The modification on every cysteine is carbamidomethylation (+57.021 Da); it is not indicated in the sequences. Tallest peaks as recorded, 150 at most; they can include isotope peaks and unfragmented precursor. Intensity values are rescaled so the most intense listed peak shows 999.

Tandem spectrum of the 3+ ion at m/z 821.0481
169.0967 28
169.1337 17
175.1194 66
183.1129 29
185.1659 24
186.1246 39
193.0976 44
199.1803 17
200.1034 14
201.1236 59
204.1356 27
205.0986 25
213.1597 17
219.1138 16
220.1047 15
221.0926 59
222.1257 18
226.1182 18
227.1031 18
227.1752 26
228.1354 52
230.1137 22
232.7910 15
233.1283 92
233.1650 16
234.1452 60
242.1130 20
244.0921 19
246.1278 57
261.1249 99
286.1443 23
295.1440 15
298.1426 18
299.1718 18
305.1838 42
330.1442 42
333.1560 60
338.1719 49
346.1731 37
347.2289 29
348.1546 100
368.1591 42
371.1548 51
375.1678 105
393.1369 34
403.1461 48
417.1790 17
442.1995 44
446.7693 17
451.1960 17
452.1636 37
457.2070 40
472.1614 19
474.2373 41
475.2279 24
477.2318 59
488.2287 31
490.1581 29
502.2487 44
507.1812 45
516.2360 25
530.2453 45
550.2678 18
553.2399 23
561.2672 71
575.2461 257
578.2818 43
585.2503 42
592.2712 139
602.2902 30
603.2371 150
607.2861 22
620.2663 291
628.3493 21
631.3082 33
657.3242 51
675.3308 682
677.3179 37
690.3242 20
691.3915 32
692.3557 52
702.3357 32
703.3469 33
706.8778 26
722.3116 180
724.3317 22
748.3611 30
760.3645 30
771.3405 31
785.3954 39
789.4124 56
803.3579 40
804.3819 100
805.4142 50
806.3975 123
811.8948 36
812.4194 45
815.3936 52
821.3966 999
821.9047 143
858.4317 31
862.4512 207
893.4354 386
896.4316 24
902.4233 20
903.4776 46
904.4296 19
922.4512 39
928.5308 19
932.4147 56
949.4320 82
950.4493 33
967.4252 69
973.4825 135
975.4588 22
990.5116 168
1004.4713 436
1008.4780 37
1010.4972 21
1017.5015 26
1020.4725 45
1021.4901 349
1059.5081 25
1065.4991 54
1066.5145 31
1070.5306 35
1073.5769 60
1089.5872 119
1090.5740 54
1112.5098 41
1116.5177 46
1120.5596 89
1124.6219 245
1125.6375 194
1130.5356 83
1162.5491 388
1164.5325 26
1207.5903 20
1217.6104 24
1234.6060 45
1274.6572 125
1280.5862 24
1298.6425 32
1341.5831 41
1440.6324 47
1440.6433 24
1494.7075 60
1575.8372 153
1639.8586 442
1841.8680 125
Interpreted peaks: 193.0976 a2+; 221.0926 b2+; 230.1137 y5-H2O++; 234.1452 y2+; 244.0921 GDA internal; 299.1718 VQA internal; 305.1838 y3+; 330.1442 PYS-H2O internal; 338.1719 y7++; 346.1731 FPT internal; 348.1546 PYS internal; 371.1548 PTGD internal; 375.1678 PYN internal; 393.1369 b4+; 474.2373 PYNV internal; 477.2318 y5+; 490.1581 b5-NH3+; 502.2487 y10-H2O++; 507.1812 b5+; 578.2818 y6+; 592.2712 a6+; 602.2902 PYNVQ internal; 603.2371 b6-NH3+; 620.2663 b6+; 657.3242 y7-H2O+; 675.3308 y7+; 690.3242 y13-H2O++; 722.3116 PYSPYN internal; 804.3819 y8-H2O+; 893.4354 y9+; 967.4252 b9+; 1004.4713 y10-NH3+; 1021.4901 y10+; 1112.5098 y21-NH3++; 1120.5596 y11+; 1234.6060 y12+; 1341.5831 b12+; 1440.6324 b13+; 1494.7075 y14+; 1841.8680 y17+
Top hit: YGGDNIPYSPYNVQAFPTGDASK 99%
Precursor error: -0.4 ppm | Matched intensity: 38% | From protein: Filamin-C isoform X1 (flnca, A0AC58IZ27) | Taxon: Danio rerio | Residues whose order the peaks leave open: Y1-G2, G3-D4, P7-S9, P10-Y11, A15-F16, G19-D20, S22-K23

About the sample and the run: Organism of origin: Danio rerio. The sample: material: regenerating mandible tissue. Digest: trypsin. What were the spectra measured on? Q Exactive HF. Processing: isotope clusters collapsed and converted to charge 1; other peaks left as measured.